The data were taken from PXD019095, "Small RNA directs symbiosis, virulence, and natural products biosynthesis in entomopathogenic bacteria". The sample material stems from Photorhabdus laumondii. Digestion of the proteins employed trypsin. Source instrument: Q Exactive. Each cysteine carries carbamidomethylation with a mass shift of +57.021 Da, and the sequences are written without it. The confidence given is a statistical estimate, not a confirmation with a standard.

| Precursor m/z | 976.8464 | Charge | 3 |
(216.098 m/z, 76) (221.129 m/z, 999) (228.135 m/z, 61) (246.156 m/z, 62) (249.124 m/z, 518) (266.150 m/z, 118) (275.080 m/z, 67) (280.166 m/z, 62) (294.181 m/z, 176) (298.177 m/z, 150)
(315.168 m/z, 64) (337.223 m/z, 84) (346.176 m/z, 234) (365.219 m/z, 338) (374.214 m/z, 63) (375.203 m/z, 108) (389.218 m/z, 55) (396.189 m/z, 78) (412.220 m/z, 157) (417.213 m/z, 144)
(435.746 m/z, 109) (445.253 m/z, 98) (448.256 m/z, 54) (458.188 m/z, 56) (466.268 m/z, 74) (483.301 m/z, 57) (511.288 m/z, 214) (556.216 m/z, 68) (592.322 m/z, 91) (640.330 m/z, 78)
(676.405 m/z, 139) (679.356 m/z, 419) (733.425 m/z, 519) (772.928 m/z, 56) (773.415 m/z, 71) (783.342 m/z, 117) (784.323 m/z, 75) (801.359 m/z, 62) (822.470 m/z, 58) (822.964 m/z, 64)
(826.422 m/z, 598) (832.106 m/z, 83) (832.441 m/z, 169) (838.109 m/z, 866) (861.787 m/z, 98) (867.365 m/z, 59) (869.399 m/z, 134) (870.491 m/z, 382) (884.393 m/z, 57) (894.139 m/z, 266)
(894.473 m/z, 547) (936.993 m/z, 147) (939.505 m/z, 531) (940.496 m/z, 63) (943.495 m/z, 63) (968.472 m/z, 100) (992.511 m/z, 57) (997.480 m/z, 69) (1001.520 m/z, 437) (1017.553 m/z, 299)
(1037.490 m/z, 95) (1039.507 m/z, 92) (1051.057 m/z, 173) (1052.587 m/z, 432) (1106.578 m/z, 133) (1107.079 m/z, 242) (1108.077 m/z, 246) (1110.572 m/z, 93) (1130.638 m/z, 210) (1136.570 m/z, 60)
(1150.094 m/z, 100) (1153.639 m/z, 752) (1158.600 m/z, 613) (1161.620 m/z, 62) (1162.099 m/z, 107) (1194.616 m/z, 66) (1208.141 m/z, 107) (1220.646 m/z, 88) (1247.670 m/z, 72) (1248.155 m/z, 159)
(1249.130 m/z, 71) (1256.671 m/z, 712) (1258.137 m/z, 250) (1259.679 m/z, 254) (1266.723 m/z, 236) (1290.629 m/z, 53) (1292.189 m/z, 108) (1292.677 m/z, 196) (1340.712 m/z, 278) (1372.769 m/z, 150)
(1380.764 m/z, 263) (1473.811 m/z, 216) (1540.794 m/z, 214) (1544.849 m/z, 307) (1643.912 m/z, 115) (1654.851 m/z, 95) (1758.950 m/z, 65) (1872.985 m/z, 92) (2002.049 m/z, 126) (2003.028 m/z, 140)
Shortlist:
* TFPAPVTNVENDVATLELFHGPTLAFK	near certain, 99%
Mods: none | Elemental formula: C136H206N32O40 | Theoretical neutral mass: 2927.5069 Da | Intensity explained: 59% | Organism: Photorhabdus laumondii | Observed mass: 2927.517 Da | Cleavage: one end was not made by the enzyme
Fragment annotation:
294.181  y2
365.219  y3
676.405  y6
733.425  y7
870.491  y8
435.746  y8++
1017.553  y9
1130.638  y10
1259.679  y11
1372.769  y12
1473.811  y13
1544.849  y14
772.928  y14++
1643.912  y15
822.470  y15++
1758.950  y16
1872.985  y17
936.993  y17++
2002.049  y18
1001.520  y18++
1051.057  y19++
1108.077  y20++
1158.600  y21++
1208.141  y22++
1256.671  y23++
1292.189  y24++
861.787  y24+++
1340.712  y25++
894.139  y25+++
249.124  b2
346.176  b3
417.213  b4
992.511  y18-H2O++
1150.094  y21-NH3++
1248.155  y23-NH3++
1039.507  b10-NH3
221.129  a2
389.218  a4
216.098  int(TN)
266.150  int(PAP)
280.166  int(PVT-H2O)
298.177  int(PVT)
315.168  int(VTN)
412.220  int(PVTN)
458.188  int(VEND)
466.268  int(PAPVT)
511.288  int(PVTNV)
640.330  int(PVTNVE)
822.964  y15++ iso1
894.473  y25+++ iso1
1292.677  y24++ iso1
2003.028  y18 iso1